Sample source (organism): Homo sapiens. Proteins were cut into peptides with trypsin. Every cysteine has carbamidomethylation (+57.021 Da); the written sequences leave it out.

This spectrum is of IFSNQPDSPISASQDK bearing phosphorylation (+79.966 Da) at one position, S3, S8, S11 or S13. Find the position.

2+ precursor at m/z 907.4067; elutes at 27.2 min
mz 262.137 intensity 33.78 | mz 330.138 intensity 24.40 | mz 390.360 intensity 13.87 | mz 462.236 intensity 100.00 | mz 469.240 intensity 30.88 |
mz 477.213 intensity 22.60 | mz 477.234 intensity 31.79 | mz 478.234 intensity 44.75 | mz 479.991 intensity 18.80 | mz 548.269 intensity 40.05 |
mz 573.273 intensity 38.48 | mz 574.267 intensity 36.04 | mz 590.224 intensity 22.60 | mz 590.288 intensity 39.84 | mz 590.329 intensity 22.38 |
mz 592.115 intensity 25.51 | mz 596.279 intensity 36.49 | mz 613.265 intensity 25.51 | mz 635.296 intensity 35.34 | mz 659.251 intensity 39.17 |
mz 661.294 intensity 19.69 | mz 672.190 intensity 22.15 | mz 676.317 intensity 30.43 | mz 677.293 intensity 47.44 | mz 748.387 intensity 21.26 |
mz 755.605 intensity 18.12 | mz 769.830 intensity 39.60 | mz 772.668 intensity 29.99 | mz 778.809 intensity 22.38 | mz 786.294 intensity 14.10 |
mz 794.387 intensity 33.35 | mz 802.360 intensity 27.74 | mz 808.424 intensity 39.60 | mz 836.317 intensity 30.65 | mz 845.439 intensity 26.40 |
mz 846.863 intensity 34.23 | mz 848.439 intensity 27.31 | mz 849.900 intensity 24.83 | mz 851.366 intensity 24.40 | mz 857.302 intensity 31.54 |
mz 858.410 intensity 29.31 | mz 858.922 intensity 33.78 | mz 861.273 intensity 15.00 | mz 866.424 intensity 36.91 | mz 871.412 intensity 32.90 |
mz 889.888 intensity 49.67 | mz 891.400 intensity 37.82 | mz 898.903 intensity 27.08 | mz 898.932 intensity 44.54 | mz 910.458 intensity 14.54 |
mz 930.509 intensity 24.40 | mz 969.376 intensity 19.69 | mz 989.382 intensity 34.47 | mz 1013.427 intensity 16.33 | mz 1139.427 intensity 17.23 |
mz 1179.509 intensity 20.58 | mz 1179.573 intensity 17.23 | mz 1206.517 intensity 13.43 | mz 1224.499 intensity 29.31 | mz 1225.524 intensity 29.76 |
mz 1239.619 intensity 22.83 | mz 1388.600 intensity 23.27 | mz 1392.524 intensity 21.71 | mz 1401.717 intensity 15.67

For y6 at 635.296, y7 at 748.387 and y8 at 845.439, S8 gives a match and placement on S11 gives none. Fits S8, not S3: b4 at 462.236, b5 at 590.288 and y11 at 1224.499. y4 at 477.234, y5 at 548.269 and y6 at 635.296: consistent with S8, not with S13. The modification is located at S8, i.e. IFSNQPDS[+79.9663]PISASQDK.

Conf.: 0.99
Labelled peaks:
ion	m/z
y2	262.14
b4	462.24
internal FSNQ	477.21
y4	477.23
y5	548.27
b5-NH3	573.27
internal PDS[+79.9663]PI	590.22
b5	590.29
y6	635.30
y7	748.39
b7	802.36
y8	845.44
precursor-H3PO4^2	858.41
precursor-NH3^2	898.90
b8	969.38
b10	1179.51
y11-H2O	1206.52
y11	1224.50
b12-H3PO4	1239.62